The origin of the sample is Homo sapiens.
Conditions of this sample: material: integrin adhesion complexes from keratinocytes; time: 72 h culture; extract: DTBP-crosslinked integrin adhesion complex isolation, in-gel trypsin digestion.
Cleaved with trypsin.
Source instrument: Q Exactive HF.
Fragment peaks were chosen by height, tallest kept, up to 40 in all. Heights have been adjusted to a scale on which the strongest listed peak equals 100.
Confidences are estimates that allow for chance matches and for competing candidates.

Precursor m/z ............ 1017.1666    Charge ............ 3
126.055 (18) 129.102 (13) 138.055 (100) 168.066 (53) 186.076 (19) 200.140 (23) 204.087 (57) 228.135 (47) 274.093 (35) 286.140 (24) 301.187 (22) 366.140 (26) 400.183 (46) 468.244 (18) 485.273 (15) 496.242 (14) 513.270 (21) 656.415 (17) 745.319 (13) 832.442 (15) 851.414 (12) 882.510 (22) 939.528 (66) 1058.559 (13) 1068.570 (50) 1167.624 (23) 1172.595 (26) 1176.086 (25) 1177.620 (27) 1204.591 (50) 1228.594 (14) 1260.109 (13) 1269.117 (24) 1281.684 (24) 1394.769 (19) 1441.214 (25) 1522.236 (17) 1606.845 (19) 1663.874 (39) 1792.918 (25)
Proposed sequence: GDINIEGPSM[+15.9949]NIEGPDLNVEGPEGGLKGPK (confident)
PTMs: oxidation on M10; Error: +2.3 ppm; Matched intensity: 58%; Organism: Homo sapiens
Ions assigned: 301.187 (y3), 656.415 (y7), 882.510 (y9), 939.528 (y10), 1068.570 (y11), 1281.684 (y13), 1394.769 (y14), 1606.845 (y16), 1663.874 (y17), 832.442 (y17^2+), 1792.918 (y18), 1176.086 (y23^2+), 1204.591 (y24^2+), 1269.117 (y25^2+), 286.140 (b3), 400.183 (b4), 513.270 (b5), 129.102 (y1-18), 1172.595 (y24-64^2+), 1260.109 (y25-18^2+), 496.242 (b5-17), 485.273 (a5), 200.140 (internal IN-28), 228.135 (internal IN)